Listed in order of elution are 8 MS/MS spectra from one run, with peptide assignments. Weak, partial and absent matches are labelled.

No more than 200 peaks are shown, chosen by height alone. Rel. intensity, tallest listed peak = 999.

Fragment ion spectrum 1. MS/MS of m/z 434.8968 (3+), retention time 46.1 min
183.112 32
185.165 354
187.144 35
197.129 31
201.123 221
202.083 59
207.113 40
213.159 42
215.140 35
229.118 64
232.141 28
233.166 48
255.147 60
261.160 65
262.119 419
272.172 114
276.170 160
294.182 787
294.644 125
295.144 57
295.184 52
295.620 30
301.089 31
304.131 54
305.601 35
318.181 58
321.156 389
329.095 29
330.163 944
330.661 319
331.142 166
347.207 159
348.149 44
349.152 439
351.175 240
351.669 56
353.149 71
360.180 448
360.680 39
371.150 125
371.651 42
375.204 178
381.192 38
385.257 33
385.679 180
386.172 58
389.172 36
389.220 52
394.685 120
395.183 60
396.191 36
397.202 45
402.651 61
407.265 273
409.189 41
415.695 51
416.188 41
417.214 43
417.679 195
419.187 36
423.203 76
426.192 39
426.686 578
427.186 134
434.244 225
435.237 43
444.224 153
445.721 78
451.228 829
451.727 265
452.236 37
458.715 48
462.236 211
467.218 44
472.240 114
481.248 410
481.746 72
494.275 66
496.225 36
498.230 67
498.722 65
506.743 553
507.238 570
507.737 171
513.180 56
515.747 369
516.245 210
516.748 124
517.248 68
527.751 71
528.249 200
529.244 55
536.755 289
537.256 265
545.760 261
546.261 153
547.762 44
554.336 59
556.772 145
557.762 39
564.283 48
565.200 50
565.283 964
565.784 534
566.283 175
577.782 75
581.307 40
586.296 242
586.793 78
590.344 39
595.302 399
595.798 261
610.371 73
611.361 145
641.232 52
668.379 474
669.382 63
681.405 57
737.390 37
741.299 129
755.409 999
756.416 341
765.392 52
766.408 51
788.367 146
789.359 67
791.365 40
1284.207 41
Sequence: IVELEAPQLPR, carrying a calcium ion in place of two protons (+37.947 Da) at an undetermined site
Estimated confidence: 0.40
Interpreted peaks: 272.172 y2+, 385.257 y3+, 610.371 y5+, 681.405 y6+, 481.248 y8++, 545.760 y9++, 595.302 y10++, 397.202 y10+++, 213.159 b2+, 255.147 y2-NH3+, 415.695 y7-H2O++, 416.188 y7-NH3++, 472.240 y8-H2O++, 536.755 y9-H2O++, 586.296 y10-H2O++, 185.165 a2+, 481.746 y8++ isotope, 537.256 y9-H2O++ isotope, 546.261 y9++ isotope, 586.793 y10-H2O++ isotope

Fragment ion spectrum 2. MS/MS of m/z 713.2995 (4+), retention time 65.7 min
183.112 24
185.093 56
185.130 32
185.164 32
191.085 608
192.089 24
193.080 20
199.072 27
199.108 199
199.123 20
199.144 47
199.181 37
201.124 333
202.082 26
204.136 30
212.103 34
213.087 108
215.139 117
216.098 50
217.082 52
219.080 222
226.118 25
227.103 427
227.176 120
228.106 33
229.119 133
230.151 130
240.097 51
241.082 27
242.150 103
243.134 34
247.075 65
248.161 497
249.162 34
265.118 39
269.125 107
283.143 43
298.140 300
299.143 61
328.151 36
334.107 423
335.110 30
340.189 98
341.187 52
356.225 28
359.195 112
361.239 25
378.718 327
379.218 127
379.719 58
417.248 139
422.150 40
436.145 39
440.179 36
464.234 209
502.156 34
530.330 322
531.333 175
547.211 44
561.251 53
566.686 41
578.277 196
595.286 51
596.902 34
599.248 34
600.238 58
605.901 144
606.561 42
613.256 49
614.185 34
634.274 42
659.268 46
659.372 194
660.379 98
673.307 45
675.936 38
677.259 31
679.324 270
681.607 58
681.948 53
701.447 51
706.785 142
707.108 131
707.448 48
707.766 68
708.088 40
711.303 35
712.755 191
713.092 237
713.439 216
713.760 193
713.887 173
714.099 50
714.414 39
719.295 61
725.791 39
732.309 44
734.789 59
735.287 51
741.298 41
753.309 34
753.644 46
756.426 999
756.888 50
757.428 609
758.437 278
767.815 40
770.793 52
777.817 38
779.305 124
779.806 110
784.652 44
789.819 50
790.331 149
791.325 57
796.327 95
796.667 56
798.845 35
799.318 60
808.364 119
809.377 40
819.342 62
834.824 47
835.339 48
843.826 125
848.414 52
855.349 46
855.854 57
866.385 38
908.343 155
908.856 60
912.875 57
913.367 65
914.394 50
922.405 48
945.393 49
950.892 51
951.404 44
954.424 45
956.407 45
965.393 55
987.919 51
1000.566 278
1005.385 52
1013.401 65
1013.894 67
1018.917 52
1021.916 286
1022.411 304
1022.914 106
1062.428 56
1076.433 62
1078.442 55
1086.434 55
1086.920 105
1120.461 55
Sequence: SMDLEQEC[Carbamidomethyl]EQLREELNETNSETK + a calcium ion in place of two protons (+37.947 Da) (site open)
Estimated confidence: 0.90
Interpreted peaks: 248.161 y2+, 464.234 y4+, 578.277 y5+, 679.324 y6+, 808.364 y7+, 922.405 y8+, 219.080 b2+, 334.107 b3+, 614.185 b5+, 779.305 b12++, 843.826 b13++, 908.343 b14++, 1021.916 b16++, 1086.434 b17++, 230.151 y2-H2O+, 359.195 y3-H2O+, 561.251 y5-NH3+, 770.793 b12-NH3++, 834.824 b13-H2O++, 1013.401 b16-NH3++, 191.085 a2+, 192.089 a2+ isotope, 249.162 y2+ isotope, 335.110 b3+ isotope, 779.806 b12++ isotope, 1013.894 b16-NH3++ isotope, 1022.411 b16++ isotope, 1022.914 b16++ 2nd isotope

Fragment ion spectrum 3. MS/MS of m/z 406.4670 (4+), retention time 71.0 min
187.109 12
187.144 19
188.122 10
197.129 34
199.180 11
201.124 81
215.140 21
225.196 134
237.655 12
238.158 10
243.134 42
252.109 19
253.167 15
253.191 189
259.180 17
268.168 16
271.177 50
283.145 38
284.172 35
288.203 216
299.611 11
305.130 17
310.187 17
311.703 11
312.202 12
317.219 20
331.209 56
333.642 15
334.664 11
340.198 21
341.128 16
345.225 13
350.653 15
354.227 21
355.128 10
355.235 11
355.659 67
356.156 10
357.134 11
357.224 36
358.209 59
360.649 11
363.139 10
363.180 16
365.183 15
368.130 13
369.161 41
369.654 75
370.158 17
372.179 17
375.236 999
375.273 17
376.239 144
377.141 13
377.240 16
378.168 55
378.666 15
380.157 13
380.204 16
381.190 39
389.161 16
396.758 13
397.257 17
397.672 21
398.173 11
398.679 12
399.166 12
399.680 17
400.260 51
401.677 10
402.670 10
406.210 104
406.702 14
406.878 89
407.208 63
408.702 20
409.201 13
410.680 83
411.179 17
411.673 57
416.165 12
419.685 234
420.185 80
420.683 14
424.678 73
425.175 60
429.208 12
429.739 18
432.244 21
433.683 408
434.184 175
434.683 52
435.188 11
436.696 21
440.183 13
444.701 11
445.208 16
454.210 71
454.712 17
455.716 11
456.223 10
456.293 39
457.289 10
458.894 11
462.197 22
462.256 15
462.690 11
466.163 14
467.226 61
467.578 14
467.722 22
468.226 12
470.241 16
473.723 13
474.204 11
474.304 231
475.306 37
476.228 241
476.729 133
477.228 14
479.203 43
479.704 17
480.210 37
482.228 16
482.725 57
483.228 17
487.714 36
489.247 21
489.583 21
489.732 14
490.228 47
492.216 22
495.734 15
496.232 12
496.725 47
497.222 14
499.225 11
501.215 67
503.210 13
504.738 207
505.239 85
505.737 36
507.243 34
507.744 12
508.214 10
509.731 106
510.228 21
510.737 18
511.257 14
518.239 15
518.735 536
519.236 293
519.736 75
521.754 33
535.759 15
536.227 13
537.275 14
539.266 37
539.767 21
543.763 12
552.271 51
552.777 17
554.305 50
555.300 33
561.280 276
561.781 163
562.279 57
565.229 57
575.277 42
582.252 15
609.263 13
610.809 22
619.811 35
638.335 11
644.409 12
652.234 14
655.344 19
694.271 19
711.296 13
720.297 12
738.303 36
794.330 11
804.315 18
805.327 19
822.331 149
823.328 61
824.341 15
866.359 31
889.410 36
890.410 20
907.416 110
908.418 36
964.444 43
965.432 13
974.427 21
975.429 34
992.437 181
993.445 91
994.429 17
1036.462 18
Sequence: LTGLEGEQLGIVSLR + a calcium ion in place of two protons (+37.947 Da) (site open)
Estimated confidence: 0.90
Interpreted peaks: 288.203 y2+, 375.236 y3+, 188.122 y3++, 474.304 y4+, 237.655 y4++, 644.409 y6+, 619.811 y11++, 215.140 b2+, 609.263 b6+, 738.303 b7+, 866.359 b8+, 1036.462 b10+, 271.177 y2-NH3+, 357.224 y3-H2O+, 358.209 y3-NH3+, 456.293 y4-H2O+, 610.809 y11-H2O++, 197.129 b2-H2O+, 720.297 b7-H2O+, 187.144 a2+, 376.239 y3+ isotope, 377.240 y3+ 2nd isotope, 475.306 y4+ isotope

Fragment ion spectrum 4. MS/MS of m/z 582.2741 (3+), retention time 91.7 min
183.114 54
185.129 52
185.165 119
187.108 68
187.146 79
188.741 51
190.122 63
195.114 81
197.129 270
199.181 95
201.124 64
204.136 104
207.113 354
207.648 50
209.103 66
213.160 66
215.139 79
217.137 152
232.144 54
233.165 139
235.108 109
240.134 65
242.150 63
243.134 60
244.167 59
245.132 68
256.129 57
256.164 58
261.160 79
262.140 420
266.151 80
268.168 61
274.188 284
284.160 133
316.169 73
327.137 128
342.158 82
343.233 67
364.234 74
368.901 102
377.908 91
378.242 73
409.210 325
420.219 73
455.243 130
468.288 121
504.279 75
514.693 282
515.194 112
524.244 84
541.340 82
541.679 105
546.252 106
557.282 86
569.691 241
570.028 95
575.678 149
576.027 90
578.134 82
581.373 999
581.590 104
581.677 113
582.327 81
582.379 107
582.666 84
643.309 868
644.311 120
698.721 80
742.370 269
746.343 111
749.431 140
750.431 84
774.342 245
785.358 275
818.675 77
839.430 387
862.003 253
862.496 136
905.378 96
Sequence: LFGHMMGMPVSFFDK via the M+1 peak
Estimated confidence: 0.99
Mods: none
Chemical formula: C81H118N18O19S3
Order not shown by the fragments: L1-F2, G3-H4, M5-G7, S11-F12, D14-K15
Interpreted peaks: 262.140 y2+, 409.210 y3+, 643.309 y5+, 742.370 y6+, 839.430 y7+, 420.219 y7++, 261.160 b2+, 455.243 b4+, 774.342 b7+, 905.378 b8+, 233.165 a2+, 746.343 a7+, 266.151 internal PVS-H2O, 284.160 internal PVS, 342.158 internal FGH, 644.311 y5+ isotope

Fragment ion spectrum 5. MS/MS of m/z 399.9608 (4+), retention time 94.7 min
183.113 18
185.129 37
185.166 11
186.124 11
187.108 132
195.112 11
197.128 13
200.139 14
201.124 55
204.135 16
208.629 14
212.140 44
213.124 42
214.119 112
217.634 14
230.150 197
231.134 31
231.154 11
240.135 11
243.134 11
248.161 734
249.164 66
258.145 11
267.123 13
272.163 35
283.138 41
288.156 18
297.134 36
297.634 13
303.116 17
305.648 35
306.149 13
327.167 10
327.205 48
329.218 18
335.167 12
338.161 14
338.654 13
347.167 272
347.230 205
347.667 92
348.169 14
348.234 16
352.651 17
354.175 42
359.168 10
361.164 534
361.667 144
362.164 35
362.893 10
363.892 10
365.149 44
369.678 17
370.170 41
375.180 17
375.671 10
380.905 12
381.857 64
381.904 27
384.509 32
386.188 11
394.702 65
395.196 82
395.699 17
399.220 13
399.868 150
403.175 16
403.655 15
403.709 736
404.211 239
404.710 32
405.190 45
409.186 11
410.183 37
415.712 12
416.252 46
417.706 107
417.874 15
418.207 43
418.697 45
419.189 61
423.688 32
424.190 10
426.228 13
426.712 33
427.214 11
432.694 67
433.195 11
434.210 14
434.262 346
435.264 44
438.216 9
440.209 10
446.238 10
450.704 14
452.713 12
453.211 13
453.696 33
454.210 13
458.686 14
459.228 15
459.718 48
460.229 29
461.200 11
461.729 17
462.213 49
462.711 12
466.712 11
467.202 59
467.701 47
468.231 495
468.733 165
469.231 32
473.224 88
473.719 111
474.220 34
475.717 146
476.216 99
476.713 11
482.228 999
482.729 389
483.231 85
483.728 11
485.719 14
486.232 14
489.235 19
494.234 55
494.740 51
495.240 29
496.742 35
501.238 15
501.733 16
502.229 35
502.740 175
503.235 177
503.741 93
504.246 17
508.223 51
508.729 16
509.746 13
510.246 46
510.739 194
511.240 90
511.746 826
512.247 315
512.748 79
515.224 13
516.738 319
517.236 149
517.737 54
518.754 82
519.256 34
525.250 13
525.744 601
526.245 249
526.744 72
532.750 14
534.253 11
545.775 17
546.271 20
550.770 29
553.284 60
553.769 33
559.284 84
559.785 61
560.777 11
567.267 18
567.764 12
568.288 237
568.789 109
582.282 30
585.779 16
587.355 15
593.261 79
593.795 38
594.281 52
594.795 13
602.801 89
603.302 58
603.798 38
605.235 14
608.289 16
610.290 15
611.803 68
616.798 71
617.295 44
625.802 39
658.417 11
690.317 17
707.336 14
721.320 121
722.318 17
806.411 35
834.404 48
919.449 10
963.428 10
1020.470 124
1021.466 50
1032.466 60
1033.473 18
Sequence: VNLVEQLESLSVTK with a calcium ion in place of two protons (+37.947 Da); the site is not settled
Estimated confidence: 0.90
Interpreted peaks: 248.161 y2+, 347.230 y3+, 434.262 y4+, 217.634 y4++, 214.119 b2+, 327.205 b3+, 593.261 b5+, 721.320 b6+, 834.404 b7+, 230.150 y2-H2O+, 231.134 y2-NH3+, 329.218 y3-H2O+, 416.252 y4-H2O+, 208.629 y4-H2O++, 1032.466 b9-H2O+, 186.124 a2+, 806.411 a7+, 231.154 y2-H2O+ isotope, 249.164 y2+ isotope, 348.234 y3+ isotope, 435.264 y4+ isotope, 722.318 b6+ isotope, 1033.473 b9-H2O+ isotope

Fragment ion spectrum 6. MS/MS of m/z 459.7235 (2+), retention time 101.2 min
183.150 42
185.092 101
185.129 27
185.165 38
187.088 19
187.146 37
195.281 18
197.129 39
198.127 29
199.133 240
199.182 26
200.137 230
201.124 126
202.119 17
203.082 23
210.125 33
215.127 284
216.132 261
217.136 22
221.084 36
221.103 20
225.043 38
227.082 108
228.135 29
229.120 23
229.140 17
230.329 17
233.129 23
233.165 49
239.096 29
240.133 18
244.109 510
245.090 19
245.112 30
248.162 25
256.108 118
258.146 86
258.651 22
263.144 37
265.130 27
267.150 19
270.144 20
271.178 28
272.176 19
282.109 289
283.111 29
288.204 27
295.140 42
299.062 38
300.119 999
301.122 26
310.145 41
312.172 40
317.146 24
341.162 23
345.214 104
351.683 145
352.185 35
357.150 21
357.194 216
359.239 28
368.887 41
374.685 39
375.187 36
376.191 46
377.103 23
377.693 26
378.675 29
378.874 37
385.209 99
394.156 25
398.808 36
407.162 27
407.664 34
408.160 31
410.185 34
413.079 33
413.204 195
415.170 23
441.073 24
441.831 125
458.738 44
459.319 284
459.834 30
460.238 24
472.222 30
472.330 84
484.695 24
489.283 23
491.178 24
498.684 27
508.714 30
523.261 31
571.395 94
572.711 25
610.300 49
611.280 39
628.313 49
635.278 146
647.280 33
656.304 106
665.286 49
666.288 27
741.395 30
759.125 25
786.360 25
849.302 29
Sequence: unknown

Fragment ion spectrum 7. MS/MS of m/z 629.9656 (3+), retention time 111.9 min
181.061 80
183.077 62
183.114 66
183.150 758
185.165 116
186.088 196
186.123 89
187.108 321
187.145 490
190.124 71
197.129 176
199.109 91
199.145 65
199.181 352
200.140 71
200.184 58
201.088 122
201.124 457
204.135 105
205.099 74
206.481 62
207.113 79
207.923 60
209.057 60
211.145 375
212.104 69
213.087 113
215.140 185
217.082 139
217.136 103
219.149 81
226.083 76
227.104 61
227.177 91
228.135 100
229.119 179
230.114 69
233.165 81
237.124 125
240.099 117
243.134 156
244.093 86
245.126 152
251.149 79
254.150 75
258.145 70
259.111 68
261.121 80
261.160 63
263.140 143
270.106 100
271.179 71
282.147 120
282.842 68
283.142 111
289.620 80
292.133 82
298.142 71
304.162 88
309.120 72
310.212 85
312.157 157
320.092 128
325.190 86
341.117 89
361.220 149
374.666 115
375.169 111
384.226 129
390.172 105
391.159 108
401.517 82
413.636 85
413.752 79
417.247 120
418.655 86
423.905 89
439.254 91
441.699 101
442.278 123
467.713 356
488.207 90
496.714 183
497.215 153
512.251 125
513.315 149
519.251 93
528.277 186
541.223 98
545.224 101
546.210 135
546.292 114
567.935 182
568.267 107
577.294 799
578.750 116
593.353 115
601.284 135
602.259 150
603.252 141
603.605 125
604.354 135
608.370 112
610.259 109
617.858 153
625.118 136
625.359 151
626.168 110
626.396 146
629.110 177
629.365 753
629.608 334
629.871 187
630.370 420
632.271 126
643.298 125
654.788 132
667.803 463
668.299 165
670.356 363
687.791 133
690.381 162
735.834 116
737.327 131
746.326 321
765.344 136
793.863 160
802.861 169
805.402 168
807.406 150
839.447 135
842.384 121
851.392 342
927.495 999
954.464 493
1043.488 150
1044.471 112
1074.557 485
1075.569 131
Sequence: SVPLVEGVDFFNELER with a calcium ion in place of two protons (+37.947 Da) (unlocalised)
Estimated confidence: 0.90
Interpreted peaks: 304.162 y2+, 417.247 y3+, 546.292 y4+, 807.406 y6+, 954.464 y7+, 632.271 y10++, 746.326 y12++, 802.861 y13++, 851.392 y14++, 567.935 y14+++, 187.108 b2+, 625.359 b6+, 528.277 y4-H2O+, 643.298 y5-NH3+, 545.224 y8-H2O++, 687.791 y11-H2O++, 737.327 y12-H2O++, 793.863 y13-H2O++, 842.384 y14-H2O++, 568.267 y14+++ isotope

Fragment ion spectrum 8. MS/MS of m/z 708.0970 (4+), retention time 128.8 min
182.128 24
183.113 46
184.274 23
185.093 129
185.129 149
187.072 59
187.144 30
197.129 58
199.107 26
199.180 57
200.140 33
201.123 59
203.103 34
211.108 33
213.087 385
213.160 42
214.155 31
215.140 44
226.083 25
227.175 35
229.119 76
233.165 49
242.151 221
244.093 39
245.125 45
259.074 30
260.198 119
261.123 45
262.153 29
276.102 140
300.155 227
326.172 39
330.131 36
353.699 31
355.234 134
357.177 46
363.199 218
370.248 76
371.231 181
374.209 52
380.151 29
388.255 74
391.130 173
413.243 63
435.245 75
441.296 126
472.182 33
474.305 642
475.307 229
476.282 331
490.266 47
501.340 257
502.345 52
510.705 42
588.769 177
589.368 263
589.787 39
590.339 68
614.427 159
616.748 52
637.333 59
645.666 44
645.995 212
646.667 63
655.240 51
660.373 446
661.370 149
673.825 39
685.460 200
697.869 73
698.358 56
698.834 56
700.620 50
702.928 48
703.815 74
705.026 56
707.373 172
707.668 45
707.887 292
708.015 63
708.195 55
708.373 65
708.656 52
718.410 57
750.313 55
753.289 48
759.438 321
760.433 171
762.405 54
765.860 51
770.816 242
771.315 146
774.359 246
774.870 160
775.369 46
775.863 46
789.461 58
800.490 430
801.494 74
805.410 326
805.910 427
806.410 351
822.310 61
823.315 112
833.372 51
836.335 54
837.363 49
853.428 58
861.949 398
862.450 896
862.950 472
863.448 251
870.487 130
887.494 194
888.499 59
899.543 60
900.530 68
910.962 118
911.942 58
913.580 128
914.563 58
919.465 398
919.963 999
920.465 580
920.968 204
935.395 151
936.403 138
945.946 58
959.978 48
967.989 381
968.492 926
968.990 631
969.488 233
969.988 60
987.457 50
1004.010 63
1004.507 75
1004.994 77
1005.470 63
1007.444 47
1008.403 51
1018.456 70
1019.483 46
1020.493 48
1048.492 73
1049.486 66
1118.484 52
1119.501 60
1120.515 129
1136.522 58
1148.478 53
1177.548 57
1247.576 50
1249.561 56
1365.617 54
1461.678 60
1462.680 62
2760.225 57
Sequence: M[Oxidation]QDYTLEADEGRDMMLLDALIQLK via the M+1 peak
Estimated confidence: 0.90
Mods: oxidation on M1
Chemical formula: C120H198N30O42S3
Order not shown by the fragments: M1-Q2, Y4-T5, L6-D13, M15-L16, L23-K24
Interpreted peaks: 260.198 y2+, 388.255 y3+, 501.340 y4+, 614.427 y5+, 685.460 y6+, 800.490 y7+, 913.580 y8+, 276.102 b2+, 391.130 b3+, 655.240 b5+, 770.816 b13++, 836.335 b14++, 370.248 y3-H2O+, 371.231 y3-NH3+, 259.074 b2-NH3+, 750.313 b6-H2O+, 833.372 b7-CH4SO+, 1148.478 b10-CH4SO+, 502.345 y4+ isotope, 771.315 b13++ isotope, 801.494 y7+ isotope

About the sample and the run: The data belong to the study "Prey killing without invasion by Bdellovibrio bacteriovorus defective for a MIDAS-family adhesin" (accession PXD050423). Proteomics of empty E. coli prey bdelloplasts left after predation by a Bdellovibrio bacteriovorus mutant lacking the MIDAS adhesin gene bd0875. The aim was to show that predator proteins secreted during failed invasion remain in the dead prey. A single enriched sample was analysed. Recorded for this sample: organism: Escherichia coli prey with Bdellovibrio bacteriovorus predator; strain: B. bacteriovorus HD100 Δbd0875 on E. coli S17-1; material: empty bdelloplasts enriched by Percoll gradient; genotype: predator deletion of bd0875 (MIDAS adhesin). Digestion: trypsin. The instrument was Q Exactive, and the fragmentation method was HCD.